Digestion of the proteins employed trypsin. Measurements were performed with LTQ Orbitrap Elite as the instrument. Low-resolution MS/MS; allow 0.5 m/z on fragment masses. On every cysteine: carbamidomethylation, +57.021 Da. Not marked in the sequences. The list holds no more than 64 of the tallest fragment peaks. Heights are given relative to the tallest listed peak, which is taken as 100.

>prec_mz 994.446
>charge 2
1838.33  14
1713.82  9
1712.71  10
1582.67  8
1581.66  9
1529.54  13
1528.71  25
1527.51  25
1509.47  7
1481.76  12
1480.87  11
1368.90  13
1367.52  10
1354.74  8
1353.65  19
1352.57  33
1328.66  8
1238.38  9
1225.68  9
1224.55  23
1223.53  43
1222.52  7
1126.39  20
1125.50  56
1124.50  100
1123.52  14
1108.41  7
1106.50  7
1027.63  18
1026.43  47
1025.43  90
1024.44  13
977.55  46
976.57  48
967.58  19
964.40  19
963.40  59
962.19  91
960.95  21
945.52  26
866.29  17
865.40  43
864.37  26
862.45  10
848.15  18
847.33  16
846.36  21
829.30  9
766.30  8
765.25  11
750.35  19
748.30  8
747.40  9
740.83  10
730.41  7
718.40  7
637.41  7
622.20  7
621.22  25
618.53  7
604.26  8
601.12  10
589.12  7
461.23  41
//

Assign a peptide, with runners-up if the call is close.
FQMTQEVVCDECPNVK(+4)
Confidence: firm, 99%

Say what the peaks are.
461.23: y4+
621.22: y5+
750.35: y6+
865.40: y7+
1025.43: y8+
1124.50: y9+
1223.53: y10+
1352.57: y11+
740.83: y12++
1581.66: y13+
1712.71: y14+
765.25: b6+
864.37: b7+
1123.52: b9+
1238.38: b10+
1367.52: b11+
1527.51: b12+
604.26: y5-NH3+
747.40: b6-H2O+
846.36: b7-H2O+
1509.47: b12-H2O+
622.20: y5+ M+1
866.29: y7+ M+1
1026.43: y8+ M+1
1125.50: y9+ M+1
1224.55: y10+ M+1
1353.65: y11+ M+1
1528.71: b12+ M+1
1582.67: y13+ M+1
1713.82: y14+ M+1

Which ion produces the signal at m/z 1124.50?
Assignment for m/z 1124.50: y9+, i.e. the last 9 residues (VCDECPNVK), charge 1+.

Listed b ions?
b6, b7, b9, b10, b11 and b12.